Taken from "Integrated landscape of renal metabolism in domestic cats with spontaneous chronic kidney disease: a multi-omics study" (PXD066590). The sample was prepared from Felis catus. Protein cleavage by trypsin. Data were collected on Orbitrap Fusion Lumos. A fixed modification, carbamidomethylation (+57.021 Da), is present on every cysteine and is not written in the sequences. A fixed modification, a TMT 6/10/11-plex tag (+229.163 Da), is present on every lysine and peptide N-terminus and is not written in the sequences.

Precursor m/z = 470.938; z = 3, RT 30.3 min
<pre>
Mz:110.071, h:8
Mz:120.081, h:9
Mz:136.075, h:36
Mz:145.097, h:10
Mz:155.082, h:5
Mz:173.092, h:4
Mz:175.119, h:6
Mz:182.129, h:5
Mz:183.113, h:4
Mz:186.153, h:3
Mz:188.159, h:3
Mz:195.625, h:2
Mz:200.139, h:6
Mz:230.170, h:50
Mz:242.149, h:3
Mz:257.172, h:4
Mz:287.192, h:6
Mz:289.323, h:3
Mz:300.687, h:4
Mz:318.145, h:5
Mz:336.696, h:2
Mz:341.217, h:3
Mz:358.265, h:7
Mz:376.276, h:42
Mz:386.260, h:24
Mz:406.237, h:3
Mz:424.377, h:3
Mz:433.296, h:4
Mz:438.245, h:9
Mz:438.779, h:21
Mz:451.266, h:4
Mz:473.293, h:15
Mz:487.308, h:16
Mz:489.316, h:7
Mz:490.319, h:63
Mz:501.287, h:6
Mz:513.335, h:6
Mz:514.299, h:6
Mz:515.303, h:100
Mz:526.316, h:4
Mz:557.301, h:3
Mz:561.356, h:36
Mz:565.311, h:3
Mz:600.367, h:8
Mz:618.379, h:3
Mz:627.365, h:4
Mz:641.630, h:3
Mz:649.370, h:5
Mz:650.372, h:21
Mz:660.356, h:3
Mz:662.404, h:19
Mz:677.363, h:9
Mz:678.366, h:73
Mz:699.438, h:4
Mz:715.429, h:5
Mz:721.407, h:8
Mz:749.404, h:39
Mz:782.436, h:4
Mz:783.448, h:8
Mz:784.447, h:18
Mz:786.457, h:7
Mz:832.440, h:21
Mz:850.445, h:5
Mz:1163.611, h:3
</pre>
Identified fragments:
y(1) 376.276
y(2) 490.319
y(3) 561.356
y(4) 662.404
b(1) 287.192
b(2) 386.260
b(3) 515.303
b(4) 678.366
b(5) 749.404
b(6) 850.445
y(2)-NH3 473.293
y(5)-H2O 715.429
b(4)-H2O 660.356
b(6)-H2O 832.440
a(2) 358.265
a(3) 487.308
a(4) 650.372
a(5) 721.407
internal AT-CO 145.097
internal AT-H2O 155.082
internal AT 173.092
immonium Y 136.075
whole tag 230.170
Suggested sequence: GVEYATANK [confident]
Theoretical neutral mass: 1409.7920 Da | Intensity explained: 73% | Backbone bonds with an ion: 8 of 8 | From protein: Thrombospondin 1 (THBS1, A0ABI7YQD1)